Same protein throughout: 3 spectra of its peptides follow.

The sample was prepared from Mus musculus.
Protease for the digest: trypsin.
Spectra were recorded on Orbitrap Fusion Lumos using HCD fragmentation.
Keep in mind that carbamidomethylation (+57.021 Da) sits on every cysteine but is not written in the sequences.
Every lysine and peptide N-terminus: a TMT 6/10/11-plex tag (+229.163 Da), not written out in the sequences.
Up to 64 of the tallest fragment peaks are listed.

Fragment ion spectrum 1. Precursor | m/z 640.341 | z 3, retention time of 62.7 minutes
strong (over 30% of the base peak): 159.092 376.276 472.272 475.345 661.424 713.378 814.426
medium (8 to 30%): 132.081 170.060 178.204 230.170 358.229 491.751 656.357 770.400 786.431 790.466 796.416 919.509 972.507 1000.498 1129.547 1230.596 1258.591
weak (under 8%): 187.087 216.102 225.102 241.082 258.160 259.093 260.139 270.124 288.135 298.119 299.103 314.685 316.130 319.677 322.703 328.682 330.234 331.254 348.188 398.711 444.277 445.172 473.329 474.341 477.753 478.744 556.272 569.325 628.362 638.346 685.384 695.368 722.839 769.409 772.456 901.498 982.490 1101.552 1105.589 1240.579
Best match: QNPSGTWEEWVK
How sure: 0.99
Alternatives: n/a
Identified fragments:
y1	376.276
y2	475.345
y3	661.424
y4	790.466
y5	919.509
y6	1105.589
b1	358.229
b2	472.272
b3	569.325
b4	656.357
b5	713.378
b6	814.426
b7	1000.498
b8	1129.547
b9	1258.591
y3-NH3(2+)	322.703
y4-H2O	772.456
y5-H2O	901.498
b4-H2O	638.346
b5-H2O	695.368
b6-H2O	796.416
b7-H2O	982.490
b9-H2O	1240.579
a1	330.234
a2	444.277
a4	628.362
a5	685.384
a6	786.431
a7	972.507
a8	1101.552
a9	1230.596
EE-H2O internal	241.082
EE internal	259.093
TW-CO internal	260.139
TW-H2O internal	270.124
TW internal	288.135
WE-H2O internal	298.119
WE internal	316.130
WEE internal	445.172
W immonium	159.092
whole tag	230.170

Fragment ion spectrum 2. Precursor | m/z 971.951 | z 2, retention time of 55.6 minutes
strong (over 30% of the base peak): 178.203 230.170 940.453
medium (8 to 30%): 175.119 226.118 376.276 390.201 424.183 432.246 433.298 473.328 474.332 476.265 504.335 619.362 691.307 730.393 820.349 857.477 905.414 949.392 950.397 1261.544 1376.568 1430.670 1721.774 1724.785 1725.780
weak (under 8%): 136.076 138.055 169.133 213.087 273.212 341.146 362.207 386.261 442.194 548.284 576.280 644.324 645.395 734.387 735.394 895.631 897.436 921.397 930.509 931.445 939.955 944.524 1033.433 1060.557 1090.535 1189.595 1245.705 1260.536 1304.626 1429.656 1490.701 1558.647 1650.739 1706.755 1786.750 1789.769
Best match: CWDEEM(ox)LDDAGK
How sure: 0.99
Alternatives: n/a
Identified fragments:
y1	376.276
y2	433.298
y3	504.335
y4	619.362
y5	734.387
b1	390.201
b2	576.280
b3	691.307
b4	820.349
b5	949.392
y7-CH4SO	930.509
b8-CH4SO	1260.536
a1	362.207
a2	548.284
a5	921.397
p-CH4SO(2+)	939.955
whole tag	230.170

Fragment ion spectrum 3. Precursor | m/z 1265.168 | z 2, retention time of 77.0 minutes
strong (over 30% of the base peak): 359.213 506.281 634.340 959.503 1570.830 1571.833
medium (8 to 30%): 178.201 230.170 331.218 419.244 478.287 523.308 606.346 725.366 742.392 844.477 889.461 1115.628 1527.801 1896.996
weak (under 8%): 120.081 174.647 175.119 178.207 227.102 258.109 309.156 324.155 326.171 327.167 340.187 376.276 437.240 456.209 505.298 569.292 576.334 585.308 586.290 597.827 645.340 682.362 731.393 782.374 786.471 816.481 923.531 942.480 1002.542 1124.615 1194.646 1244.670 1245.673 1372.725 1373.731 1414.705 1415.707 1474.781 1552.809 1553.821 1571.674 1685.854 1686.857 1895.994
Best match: EFQPLDPTQELIFPPELMR
How sure: 0.99
Alternatives: n/a
Identified fragments:
y1	175.119
y3	419.244
y5	645.340
y6	742.392
y7	889.461
y8	1002.542
y9	1115.628
y10	1244.670
y11	1372.725
y13	1570.830
y14	1685.854
y16	1895.994
b1	359.213
b2	506.281
b3	634.340
b4	731.393
b5	844.477
b6	959.503
b10	1414.705
b11	1527.801
y6-NH3	725.366
y13-H2O	1552.809
b6-NH3	942.480
a1	331.218
a2	478.287
a3	606.346
a5	816.481
PE internal	227.102
QE internal	258.109
PTQ-H2O internal	309.156
PPE internal	324.155
PLD internal	326.171
PTQ internal	327.167
PEL internal	340.187
PPEL internal	437.240
PTQE internal	456.209
PTQEL internal	569.292
F immonium	120.081
whole tag	230.170
y10 13C	1245.673
y11 13C	1373.731
b10 13C	1415.707
y13-H2O 13C	1553.821

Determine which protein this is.
Aldehyde oxidase 3 (Aox3, G3X982).

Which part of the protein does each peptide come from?
EFQPLDPTQELIFPPELMR (206-224), CWDEEMLDDAGK (484-495), QNPSGTWEEWVK (1112-1123).

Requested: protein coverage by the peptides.
Covered residues: 43/1335 (3%).